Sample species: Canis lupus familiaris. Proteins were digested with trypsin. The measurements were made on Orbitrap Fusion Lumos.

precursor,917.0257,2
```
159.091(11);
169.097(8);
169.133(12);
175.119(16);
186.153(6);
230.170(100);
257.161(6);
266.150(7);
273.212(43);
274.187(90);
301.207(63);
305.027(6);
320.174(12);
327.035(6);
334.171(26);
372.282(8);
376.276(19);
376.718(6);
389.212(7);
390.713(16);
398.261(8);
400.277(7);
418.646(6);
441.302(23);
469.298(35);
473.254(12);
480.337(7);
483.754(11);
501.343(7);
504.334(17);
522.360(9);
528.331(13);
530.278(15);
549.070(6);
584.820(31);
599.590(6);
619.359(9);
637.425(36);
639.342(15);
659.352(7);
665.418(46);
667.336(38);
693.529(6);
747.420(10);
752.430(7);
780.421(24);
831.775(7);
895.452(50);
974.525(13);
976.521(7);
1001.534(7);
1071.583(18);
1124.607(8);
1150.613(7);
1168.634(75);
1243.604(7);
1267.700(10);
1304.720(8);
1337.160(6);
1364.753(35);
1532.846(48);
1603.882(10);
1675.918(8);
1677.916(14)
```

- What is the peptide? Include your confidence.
  [TMT6plex]-APAPVPPGTVTQVDVR [99%]

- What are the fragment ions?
  cleaved tag = 230.170, y2 = 274.187, y11 = 1168.634, b1 = 301.207, y15 = 1532.846, b5 = 665.418, a1 = 273.212, a5 = 637.425, y13 = 1364.753, b3 = 469.298, y11 2+ = 584.820, a3 = 441.302, y10 = 1071.583, y1 = 175.119, y9 = 974.525, y12 = 1267.700, b2 = 398.261, int. PA = 169.097, int. PAP = 266.150, y11-H2O = 1150.613, y3 = 389.212, y2-NH3 = 257.161

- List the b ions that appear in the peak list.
  b1, b2, b3 and b5.